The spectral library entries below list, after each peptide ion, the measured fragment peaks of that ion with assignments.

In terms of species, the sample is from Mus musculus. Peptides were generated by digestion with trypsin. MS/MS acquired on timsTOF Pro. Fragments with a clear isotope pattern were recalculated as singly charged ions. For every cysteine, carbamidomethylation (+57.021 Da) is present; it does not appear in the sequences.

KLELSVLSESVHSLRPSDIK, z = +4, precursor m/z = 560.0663
213.163: 2247 | 261.204: 907 | 300.120: 745 (internal-PSD) | 351.199: 1476
353.220: 1110 (b3-18) | 357.185: 1393 | 379.109: 879 | 418.182: 758
430.265: 1940 | 431.209: 839 | 439.743: 1123 | 440.250: 2224
447.232: 1015 | 452.241: 1974 | 456.314: 1503 (a4) | 459.268: 880
484.310: 2223 (b4) | 498.235: 1847 | 510.266: 1868 | 517.793: 1312 (y9-18^2)
536.296: 2200 | 552.283: 1448 | 553.333: 2852 (b5-18) | 554.249: 1299
571.344: 4214 (b5) | 577.839: 1205 | 596.615: 1449 | 620.852: 948
642.411: 1548 | 643.240: 1163 | 653.407: 957 | 656.345: 2656
670.416: 3052 (b6) | 672.412: 1534 | 676.843: 1420 | 701.871: 2140
703.726: 2058 (y19^3) | 711.374: 1622 | 717.353: 920 | 718.872: 1461 (y13-18^2)
739.323: 920 | 775.909: 1407 (y14-17^2) | 778.380: 1421 | 785.930: 866
794.408: 866 | 849.443: 1575 | 854.515: 1072 | 857.507: 1219
868.968: 1366 (y16-17^2) | 897.514: 1340 (y8-18) | 906.496: 757 | 915.525: 3713 (y8)
1016.492: 988 | 1052.573: 2749 (y9) | 1052.615: 991 | 1055.598: 880
1151.651: 1501 (y10) | 1195.575: 3384 | 1238.693: 907 (y11) | 1308.648: 2345
1367.732: 6372 (y12) | 1454.758: 10000 (y13) | 1567.843: 4094 (y14) | 1753.964: 2461 (y16)
Confidence: confident

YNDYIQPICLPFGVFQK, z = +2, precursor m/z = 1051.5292
278.111: 764 (b2) | 325.184: 812 | 339.203: 822 (internal-IQP) | 376.113: 1749 (b3-17)
393.138: 6963 (b3) | 422.239: 1139 (y3) | 506.223: 2507 (internal-NDYI) | 511.178: 2003
521.202: 781 | 528.208: 4314 (a4) | 555.253: 1043 | 556.203: 5698 (b4)
578.329: 1514 (y5) | 625.275: 1003 | 641.297: 3796 | 646.295: 984
656.262: 1262 | 660.321: 970 | 667.237: 849 | 669.290: 5107 (b5)
718.392: 1091 | 726.412: 759 | 753.327: 781 | 769.343: 1085
771.472: 823 | 779.349: 833 | 782.232: 704 | 797.346: 3306 (b6)
800.363: 881 | 800.477: 742 | 822.449: 6636 (y7) | 825.452: 866
843.422: 699 | 872.453: 2739 | 872.938: 2040 | 884.467: 769
910.461: 721 | 912.564: 706 | 935.532: 1899 (y8) | 936.513: 695
951.140: 961 | 996.537: 842 | 1000.495: 946 | 1020.823: 915
1028.533: 775 | 1046.572: 801 | 1095.567: 2808 (y9) | 1098.599: 711
1128.197: 790 | 1193.540: 2791 | 1209.675: 795 | 1238.588: 775
1305.709: 10000 (y11) | 1360.082: 759 | 1415.748: 2263 | 1417.737: 867
1433.764: 1486 (y12) | 1572.821: 1212 | 1725.868: 1164 | 1857.977: 774
1890.963: 1581 | 2103.032: 2441 | 2105.097: 2949 | 2105.837: 1273
Confidence: confident